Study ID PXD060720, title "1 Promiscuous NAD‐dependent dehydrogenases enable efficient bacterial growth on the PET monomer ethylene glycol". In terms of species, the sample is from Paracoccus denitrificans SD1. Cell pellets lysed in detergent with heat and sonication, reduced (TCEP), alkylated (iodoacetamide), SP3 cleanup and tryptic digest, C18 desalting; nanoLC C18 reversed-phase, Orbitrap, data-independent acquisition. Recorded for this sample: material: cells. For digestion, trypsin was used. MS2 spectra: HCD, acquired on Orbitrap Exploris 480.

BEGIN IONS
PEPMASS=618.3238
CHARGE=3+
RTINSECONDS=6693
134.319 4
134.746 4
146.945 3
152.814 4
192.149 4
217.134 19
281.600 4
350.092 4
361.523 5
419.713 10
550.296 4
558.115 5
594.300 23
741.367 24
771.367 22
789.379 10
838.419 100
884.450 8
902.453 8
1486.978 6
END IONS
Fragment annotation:
- 838.419: y7
- 741.367: y6
- 594.300: y5
- 771.367: b8-H2O
- 789.379: b8
- 419.713: y7(2+)
- 884.450: b9-H2O
- 902.453: b9
Peptide: DPAFSLGTLLPFGFNTR
Certainty: probable, 90%
Modified residues: none
Chemical formula: C87H129N21O24
Bonds covered: 5 of 16
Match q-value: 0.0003
Species: Paracoccus denitrificans
Observed mass: 1851.950 Da